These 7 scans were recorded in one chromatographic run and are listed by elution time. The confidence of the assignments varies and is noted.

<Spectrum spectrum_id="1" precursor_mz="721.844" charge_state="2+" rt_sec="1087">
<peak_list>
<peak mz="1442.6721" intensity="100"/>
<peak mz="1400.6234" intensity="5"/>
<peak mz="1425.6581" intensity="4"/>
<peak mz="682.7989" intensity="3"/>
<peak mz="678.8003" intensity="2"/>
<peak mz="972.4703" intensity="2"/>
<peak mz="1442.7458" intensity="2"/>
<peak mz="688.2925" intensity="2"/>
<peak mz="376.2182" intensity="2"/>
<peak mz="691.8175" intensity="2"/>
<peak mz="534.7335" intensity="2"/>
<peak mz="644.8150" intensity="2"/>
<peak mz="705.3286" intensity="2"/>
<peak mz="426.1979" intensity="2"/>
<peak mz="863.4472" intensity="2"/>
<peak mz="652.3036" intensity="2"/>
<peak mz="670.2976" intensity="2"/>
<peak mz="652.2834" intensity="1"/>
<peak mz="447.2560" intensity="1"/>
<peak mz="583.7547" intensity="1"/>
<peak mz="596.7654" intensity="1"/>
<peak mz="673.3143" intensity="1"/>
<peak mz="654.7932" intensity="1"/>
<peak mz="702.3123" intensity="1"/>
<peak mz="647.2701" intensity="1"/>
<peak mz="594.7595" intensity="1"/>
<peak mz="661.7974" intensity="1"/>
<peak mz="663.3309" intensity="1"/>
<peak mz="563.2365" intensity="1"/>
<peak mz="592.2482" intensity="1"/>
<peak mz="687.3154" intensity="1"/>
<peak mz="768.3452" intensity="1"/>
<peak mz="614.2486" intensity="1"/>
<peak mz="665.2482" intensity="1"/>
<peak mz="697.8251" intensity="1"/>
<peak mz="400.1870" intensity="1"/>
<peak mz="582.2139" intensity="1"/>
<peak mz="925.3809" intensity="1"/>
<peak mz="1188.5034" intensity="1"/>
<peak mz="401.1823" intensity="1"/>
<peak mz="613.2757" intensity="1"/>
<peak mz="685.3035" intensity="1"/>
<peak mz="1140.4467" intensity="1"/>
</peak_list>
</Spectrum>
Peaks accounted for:
* 376.2182 = y4
* 447.2560 = y5 +A
* 685.3035 = y7 +TD(na)
* 972.4703 = y10 +STV
* 400.1870 = b5
* 1442.6721 = p
Likeliest peptide: AAAADASTVTDAASAK + a sodium ion in place of a proton (+21.982 Da) (site open) (low, 40%); or something else (low, 60%)
Observed mass: 1441.673 Da

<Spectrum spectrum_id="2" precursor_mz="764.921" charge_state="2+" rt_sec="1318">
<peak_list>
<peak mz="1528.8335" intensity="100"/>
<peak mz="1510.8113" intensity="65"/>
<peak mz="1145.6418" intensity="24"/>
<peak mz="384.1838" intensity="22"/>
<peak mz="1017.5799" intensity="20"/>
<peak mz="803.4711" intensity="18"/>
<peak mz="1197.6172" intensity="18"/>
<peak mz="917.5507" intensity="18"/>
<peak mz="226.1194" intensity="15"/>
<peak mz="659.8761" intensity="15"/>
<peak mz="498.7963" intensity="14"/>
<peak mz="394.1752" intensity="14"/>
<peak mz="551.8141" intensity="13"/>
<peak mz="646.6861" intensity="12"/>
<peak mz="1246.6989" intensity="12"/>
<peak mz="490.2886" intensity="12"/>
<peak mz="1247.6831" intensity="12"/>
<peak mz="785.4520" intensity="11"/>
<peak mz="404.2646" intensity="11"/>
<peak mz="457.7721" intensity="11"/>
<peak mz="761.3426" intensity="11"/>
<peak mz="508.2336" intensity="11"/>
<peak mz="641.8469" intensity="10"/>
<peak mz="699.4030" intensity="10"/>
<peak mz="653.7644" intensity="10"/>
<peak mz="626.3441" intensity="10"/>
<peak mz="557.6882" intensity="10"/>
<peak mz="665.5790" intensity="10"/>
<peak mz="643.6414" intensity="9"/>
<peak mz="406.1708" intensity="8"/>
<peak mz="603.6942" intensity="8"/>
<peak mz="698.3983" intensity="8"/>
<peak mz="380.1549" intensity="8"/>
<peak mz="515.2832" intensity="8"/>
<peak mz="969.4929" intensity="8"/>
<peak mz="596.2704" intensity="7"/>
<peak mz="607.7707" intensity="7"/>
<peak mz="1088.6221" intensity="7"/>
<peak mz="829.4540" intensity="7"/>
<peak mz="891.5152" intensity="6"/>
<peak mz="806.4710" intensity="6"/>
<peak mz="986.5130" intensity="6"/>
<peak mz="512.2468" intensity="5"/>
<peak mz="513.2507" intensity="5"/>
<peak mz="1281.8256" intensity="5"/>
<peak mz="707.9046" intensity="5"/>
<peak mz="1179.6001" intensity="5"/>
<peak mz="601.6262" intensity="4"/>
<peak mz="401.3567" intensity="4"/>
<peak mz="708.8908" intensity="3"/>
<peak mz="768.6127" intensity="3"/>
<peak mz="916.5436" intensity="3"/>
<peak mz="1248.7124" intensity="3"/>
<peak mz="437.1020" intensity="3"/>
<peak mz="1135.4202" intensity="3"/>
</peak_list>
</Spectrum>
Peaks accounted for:
* 490.2886 = y4
* 803.4711 = y7 +EIA
* 916.5436 = y8 +I
* 1017.5799 = y9 +T
* 1088.6221 = y10 +A
* 1145.6418 = y11 +G
* 1246.6989 = y12 +T
* 707.9046 = y14 2+ +PA
* 384.1838 = b4
* 512.2468 = b6 +GA
* 1197.6172 = b13
* 785.4520 = y7-H2O
* 596.2704 = b7-NH3
* 1179.6001 = b13-H2O
* 1528.8335 = p
Likeliest peptide: NPATGATIEIAASK(cam)K (moderate, 65%); or NPATGATIEIAASKK(cam) (very low, 5%); or something else (very low, 30%)
Localization is not certain.
Observed mass: 1527.827 Da

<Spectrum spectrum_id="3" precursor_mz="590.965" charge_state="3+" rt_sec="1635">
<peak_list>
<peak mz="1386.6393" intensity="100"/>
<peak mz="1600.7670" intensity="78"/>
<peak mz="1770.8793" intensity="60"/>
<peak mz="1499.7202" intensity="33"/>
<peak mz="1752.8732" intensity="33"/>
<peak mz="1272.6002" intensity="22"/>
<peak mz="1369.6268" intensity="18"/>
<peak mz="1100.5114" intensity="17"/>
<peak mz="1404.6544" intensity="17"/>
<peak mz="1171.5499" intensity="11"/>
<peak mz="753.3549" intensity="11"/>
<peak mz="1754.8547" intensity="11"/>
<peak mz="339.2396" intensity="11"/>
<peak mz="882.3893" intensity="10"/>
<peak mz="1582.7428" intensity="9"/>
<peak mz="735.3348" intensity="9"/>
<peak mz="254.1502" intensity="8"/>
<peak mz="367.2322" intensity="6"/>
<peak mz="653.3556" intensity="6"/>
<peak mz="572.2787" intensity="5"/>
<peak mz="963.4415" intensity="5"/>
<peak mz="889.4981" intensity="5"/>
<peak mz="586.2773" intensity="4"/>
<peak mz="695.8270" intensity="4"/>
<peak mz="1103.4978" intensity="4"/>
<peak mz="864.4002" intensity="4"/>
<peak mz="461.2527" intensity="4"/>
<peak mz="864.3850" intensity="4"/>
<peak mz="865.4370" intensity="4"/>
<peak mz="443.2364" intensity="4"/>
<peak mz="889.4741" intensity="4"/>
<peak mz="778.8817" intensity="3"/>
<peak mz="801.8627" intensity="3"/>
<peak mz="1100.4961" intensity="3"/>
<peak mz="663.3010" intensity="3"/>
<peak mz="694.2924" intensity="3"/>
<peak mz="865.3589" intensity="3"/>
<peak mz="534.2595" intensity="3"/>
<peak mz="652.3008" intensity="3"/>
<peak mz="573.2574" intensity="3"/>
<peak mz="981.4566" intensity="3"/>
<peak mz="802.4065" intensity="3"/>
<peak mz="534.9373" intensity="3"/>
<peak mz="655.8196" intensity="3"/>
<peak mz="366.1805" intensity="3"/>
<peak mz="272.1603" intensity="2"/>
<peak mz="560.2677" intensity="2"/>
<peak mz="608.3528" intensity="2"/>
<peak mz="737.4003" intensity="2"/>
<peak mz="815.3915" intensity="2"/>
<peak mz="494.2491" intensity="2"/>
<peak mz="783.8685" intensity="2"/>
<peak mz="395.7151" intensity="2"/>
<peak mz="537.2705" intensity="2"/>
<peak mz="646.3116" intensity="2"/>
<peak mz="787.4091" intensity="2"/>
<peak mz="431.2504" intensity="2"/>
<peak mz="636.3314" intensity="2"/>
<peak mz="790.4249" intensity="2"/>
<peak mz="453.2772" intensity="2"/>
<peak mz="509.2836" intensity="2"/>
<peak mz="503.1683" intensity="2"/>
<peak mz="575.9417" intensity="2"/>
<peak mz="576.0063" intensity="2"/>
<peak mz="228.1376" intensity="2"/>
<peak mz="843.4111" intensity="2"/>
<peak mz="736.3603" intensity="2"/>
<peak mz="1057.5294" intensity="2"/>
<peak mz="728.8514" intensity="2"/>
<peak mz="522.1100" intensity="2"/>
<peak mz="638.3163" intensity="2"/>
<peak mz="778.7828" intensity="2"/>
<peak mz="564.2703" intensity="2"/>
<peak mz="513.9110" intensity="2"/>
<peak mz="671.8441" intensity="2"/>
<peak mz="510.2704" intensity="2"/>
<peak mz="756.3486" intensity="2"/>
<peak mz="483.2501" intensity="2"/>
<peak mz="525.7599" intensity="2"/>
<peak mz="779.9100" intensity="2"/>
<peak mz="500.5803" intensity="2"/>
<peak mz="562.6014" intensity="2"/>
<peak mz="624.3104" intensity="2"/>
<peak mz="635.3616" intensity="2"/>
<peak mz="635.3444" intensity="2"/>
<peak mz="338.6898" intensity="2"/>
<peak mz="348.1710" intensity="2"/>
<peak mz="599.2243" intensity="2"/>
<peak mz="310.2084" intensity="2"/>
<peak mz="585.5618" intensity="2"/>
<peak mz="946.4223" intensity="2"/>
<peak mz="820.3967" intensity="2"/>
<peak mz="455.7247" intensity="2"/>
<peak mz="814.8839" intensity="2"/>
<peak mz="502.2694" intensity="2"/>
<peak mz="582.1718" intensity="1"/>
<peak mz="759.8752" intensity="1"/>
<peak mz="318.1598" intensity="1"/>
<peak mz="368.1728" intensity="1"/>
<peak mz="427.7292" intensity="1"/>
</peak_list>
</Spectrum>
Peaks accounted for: -
Likeliest peptide: not identified
Observed mass: 1769.873 Da

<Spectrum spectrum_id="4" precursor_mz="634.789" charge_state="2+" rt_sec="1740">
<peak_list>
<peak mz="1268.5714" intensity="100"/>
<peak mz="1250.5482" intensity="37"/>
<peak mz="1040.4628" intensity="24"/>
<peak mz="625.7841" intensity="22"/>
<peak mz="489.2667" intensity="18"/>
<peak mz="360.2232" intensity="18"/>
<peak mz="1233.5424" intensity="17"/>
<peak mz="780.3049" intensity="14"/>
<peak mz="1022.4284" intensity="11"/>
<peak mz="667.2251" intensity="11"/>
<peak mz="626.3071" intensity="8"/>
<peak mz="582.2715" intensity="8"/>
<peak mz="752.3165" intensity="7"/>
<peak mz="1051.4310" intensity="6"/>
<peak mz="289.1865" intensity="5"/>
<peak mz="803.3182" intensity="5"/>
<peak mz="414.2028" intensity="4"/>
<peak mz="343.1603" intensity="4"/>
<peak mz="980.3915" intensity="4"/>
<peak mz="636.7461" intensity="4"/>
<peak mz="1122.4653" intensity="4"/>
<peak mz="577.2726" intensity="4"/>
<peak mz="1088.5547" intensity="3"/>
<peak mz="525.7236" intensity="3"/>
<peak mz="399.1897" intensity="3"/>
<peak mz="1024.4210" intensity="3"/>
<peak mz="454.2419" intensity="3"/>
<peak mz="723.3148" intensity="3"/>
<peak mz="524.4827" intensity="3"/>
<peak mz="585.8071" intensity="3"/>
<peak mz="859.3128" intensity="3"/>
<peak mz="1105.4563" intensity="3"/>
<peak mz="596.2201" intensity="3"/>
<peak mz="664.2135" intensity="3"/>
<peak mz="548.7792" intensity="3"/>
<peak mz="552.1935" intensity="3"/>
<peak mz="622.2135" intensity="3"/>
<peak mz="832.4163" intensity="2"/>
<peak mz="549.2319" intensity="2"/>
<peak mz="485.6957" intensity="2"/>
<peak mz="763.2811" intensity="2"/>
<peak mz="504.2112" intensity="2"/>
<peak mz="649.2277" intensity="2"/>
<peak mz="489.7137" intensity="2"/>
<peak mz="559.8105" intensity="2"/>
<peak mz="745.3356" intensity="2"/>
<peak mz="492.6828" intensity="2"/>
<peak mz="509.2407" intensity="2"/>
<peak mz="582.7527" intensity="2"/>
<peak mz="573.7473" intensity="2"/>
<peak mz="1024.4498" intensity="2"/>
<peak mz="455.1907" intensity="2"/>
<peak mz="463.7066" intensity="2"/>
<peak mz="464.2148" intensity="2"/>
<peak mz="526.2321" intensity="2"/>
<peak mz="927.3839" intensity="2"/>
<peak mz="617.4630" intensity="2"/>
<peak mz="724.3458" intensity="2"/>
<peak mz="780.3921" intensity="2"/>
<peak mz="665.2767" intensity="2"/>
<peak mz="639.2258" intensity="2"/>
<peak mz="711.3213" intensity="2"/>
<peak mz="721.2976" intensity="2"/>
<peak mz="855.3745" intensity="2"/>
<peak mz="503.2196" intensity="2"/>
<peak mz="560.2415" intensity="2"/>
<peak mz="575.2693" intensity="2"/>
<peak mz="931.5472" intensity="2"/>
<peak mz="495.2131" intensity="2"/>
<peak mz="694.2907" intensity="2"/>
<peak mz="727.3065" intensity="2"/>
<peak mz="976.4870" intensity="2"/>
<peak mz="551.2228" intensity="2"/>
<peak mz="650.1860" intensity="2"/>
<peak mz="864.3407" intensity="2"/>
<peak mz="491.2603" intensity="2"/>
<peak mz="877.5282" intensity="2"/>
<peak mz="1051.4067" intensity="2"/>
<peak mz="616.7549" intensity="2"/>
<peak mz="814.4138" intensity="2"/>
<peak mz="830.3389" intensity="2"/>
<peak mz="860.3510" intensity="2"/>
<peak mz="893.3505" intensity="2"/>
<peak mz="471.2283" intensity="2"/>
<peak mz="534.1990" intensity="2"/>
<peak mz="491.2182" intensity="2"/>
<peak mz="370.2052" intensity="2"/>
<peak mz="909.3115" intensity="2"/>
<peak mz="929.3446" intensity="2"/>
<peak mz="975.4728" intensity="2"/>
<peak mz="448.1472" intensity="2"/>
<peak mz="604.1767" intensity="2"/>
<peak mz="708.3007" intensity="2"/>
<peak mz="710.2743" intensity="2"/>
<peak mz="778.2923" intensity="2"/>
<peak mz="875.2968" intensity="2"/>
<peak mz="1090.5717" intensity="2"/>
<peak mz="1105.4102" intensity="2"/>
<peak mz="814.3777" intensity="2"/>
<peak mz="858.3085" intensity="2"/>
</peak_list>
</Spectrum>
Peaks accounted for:
* 289.1865 = y3 +AAK
* 360.2232 = y4 +A
* 489.2667 = y5 +E
* 855.3745 = y8 +ND(al)L
* 463.7066 = y9 2+ +A
* 1040.4628 = y10 +N
* 577.2726 = y11 2+ +L
* 343.1603 = b3 +DLN
* 414.2028 = b4 +A
* 667.2251 = b6 +ND(al)
* 780.3049 = b7 +L
* 980.3915 = b9 +EA
* 1051.4310 = b10 +A
* 1122.4653 = b11 +A
* 723.3148 = y7-H2O
* 455.1907 = y9-NH3 2+
* 1022.4284 = y10-H2O
* 763.2811 = b7-NH3
* 1105.4563 = b11-NH3
* 639.2258 = a6
* 752.3165 = a7
* 625.7841 = p-H2O 2+
* 1268.5714 = p
Likeliest peptide: DLNANDLEAAAK and an aluminium ion in place of three protons (+23.958 Da), position not fixed by the fragments (low, 45%); or DLNANDIEAAAK with an aluminium ion in place of three protons (+23.958 Da) (unlocalised) (low, 45%)
Leucine and isoleucine cannot be told apart here.
Observed mass: 1267.563 Da

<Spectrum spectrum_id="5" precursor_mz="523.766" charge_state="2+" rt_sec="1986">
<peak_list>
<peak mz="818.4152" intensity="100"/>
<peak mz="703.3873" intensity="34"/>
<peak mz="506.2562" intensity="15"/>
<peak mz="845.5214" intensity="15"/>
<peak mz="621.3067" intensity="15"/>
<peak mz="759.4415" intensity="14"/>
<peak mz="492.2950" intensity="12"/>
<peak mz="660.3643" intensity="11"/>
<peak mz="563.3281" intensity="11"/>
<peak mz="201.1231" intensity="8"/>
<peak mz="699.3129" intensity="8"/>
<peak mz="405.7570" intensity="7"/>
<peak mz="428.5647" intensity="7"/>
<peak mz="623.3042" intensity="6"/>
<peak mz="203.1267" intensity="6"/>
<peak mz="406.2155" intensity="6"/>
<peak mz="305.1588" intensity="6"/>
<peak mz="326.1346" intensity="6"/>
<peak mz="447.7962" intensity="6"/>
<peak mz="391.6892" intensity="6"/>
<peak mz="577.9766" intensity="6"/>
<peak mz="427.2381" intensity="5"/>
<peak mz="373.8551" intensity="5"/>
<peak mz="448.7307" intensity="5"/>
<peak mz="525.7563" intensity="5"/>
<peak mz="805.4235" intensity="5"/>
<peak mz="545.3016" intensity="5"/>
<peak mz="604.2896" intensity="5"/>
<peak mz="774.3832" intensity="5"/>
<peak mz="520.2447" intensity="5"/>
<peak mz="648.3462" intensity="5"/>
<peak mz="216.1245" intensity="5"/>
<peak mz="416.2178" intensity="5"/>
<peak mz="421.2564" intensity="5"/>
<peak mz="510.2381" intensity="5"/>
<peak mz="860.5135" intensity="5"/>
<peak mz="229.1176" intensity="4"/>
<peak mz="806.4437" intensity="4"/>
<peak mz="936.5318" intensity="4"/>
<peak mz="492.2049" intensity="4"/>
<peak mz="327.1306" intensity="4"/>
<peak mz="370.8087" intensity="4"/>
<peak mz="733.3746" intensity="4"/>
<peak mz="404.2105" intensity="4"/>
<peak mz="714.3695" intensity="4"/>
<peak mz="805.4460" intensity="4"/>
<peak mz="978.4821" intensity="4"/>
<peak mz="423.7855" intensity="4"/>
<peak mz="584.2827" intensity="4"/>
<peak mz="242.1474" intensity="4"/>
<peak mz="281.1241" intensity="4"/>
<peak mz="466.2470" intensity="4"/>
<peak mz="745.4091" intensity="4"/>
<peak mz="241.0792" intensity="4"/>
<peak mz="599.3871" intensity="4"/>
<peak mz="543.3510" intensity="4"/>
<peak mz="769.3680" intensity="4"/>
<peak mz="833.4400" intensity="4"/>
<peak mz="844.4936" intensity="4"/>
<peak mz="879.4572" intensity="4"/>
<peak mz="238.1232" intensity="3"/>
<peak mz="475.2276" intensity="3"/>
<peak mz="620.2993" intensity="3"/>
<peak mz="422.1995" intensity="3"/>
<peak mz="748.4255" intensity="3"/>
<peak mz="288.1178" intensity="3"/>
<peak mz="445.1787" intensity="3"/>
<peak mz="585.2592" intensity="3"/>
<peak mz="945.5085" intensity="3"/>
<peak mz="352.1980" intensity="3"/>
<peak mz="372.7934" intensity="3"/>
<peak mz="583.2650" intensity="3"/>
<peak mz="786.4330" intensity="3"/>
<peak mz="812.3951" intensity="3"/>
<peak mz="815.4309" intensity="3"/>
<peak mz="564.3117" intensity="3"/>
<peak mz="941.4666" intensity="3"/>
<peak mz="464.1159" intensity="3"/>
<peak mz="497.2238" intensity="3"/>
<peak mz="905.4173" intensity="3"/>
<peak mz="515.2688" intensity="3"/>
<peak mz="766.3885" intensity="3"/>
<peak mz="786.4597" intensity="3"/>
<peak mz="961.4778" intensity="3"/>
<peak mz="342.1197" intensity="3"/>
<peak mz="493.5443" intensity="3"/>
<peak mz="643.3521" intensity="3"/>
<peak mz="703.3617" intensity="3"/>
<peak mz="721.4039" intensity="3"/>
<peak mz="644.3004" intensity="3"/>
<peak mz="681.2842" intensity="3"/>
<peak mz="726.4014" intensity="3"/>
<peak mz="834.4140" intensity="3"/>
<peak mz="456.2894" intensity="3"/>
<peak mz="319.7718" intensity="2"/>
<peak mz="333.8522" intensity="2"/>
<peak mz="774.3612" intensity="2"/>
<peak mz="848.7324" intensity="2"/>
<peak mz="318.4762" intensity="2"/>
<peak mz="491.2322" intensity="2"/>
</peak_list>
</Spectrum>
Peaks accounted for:
* 421.2564 = y3 +VFR
* 492.2950 = y4 +A
* 563.3281 = y5 +A
* 703.3873 = y7 +GT(-h2o)
* 352.1980 = y7 2+
* 818.4152 = y8 +D
* 466.2470 = y9 2+ +L
* 229.1176 = b2 +DL
* 305.1588 = y2-NH3
* 326.1346 = b3-H2O
* 201.1231 = a2
* 242.1474 = int. AAV
* 327.1306 = int. DGT(-h2o)A
Likeliest peptide: DLDGT(-h2o)AAVFR (moderate, 70%); or DLD(-h2o)GTAAVFR (very low, 15%)
Localization is not certain.
Organism: Caulobacter vibrioides | Observed mass: 1045.517 Da

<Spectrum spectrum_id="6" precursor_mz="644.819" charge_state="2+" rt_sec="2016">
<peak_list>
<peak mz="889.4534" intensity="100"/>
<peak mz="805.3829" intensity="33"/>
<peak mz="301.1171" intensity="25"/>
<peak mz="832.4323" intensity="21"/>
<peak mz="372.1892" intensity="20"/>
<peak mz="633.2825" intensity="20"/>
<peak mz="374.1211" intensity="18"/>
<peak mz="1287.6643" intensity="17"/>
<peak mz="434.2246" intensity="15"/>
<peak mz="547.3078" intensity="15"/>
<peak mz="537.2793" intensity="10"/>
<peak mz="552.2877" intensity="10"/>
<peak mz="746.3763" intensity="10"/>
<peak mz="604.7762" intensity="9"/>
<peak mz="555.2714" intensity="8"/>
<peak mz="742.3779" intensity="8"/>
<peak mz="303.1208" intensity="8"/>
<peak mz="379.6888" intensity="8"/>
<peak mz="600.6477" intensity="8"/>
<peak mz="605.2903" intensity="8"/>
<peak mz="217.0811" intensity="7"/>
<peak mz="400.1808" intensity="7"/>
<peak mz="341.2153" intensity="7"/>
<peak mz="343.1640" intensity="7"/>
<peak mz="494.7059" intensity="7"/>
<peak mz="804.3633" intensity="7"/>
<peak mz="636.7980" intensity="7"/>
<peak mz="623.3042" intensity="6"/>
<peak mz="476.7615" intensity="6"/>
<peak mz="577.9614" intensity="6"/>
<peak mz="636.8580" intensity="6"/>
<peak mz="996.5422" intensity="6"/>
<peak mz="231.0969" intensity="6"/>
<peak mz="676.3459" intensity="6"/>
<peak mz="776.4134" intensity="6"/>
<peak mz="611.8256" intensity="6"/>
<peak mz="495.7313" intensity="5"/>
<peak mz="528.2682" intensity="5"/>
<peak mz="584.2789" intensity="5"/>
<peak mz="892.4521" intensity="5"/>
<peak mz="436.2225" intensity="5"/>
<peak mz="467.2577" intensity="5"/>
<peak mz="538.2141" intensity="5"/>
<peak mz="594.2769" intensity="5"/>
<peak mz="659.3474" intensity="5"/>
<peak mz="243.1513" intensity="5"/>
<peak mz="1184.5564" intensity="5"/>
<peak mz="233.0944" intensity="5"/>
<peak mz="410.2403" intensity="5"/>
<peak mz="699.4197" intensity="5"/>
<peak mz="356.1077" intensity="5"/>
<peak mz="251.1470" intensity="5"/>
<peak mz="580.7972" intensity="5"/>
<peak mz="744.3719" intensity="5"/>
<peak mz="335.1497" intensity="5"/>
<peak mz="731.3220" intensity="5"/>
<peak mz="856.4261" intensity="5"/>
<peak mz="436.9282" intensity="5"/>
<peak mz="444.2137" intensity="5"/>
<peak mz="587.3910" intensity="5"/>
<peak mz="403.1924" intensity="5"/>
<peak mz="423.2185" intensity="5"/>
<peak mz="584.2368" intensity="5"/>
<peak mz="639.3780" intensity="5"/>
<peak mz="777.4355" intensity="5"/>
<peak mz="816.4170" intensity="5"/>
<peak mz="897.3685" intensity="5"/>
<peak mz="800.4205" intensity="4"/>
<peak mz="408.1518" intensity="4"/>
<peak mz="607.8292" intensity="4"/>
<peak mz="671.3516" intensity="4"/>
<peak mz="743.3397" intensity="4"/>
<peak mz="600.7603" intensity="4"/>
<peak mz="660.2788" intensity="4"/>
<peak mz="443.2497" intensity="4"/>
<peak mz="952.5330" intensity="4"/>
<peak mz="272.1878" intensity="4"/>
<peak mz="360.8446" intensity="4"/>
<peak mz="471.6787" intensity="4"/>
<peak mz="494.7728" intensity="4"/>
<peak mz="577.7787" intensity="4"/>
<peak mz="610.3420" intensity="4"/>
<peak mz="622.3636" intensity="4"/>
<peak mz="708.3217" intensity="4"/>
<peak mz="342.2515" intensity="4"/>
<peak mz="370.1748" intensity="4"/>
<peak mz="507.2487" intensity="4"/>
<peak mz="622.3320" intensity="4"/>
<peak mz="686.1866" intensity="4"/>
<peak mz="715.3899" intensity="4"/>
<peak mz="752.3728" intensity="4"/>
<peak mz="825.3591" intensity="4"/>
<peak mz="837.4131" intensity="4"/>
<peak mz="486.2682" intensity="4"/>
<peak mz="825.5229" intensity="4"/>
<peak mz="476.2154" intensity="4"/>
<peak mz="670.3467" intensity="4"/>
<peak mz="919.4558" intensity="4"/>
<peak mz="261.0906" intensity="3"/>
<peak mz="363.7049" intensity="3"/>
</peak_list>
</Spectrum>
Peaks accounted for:
* 434.2246 = y3 +C(cam)RV
* 547.3078 = y4 +L
* 832.4323 = y7 +GEV
* 889.4534 = y8 +G
* 494.7728 = y9 2+ +V
* 301.1171 = b3 +DAN
* 400.1808 = b4 +V
* 436.2225 = y8-H2O 2+
* 837.4131 = b9-H2O
* 577.7787 = b11-NH3 2+
* 372.1892 = a4
* 343.1640 = int. VGGE
Likeliest peptide: DANVGGEVLC(cam)RV (low, 60%); or something else (low, 40%)
Observed mass: 1287.623 Da

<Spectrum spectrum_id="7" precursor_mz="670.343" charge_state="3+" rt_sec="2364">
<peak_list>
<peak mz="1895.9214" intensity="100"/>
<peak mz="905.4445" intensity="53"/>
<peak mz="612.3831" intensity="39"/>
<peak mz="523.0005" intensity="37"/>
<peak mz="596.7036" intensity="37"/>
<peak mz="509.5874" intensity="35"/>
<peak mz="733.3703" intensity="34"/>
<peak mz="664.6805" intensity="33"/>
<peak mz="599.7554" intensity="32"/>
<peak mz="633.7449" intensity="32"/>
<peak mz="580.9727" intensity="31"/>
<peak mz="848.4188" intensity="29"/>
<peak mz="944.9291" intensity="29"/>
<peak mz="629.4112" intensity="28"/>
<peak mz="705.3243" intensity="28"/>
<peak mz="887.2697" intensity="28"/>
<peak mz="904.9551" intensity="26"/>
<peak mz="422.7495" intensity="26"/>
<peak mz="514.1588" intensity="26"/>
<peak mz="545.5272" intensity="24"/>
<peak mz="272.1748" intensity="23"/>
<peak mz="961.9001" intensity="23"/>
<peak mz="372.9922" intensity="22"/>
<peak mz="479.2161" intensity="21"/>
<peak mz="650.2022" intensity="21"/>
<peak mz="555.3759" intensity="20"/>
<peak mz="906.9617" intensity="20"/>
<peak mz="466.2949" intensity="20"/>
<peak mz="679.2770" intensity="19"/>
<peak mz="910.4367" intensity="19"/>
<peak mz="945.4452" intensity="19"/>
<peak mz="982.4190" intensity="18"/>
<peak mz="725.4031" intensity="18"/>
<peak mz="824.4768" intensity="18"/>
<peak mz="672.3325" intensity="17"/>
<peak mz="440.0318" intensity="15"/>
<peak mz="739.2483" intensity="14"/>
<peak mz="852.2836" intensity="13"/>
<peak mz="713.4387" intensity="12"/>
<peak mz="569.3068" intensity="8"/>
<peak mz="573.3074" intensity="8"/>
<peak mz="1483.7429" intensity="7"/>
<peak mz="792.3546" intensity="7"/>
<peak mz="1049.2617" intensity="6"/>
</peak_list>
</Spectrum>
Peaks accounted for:
* 272.1748 = y2 +PR
* 612.3831 = y6
* 713.4387 = y7 +T
* 1483.7429 = y13
* 904.9551 = y16 2+ +NPN
* 1895.9214 = y17 +S
* 792.3546 = b7
* 905.4445 = b8 +I
* 824.4768 = y8-H2O
* 733.3703 = y13-H2O 2+
Likeliest peptide: ISNPNEHIDFETGLGLPR (high, 85%); or something else (very low, 15%)
Backbone bonds with an ion: 8 of 17 | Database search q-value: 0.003 | Organism: Caulobacter vibrioides | Observed mass: 2008.007 Da | Specificity: one end was not made by the enzyme | Stretches of unproven order: N3-N5, E6-H7, D9-E11, G13-L16, P17-R18

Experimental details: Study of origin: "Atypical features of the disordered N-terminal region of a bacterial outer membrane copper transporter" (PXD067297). Source species: Caulobacter vibrioides NA1000. Sample conditions: strain: NA1000; medium: PYE. Proteins were subjected to digestion with trypsin. Recorded on timsTOF Pro.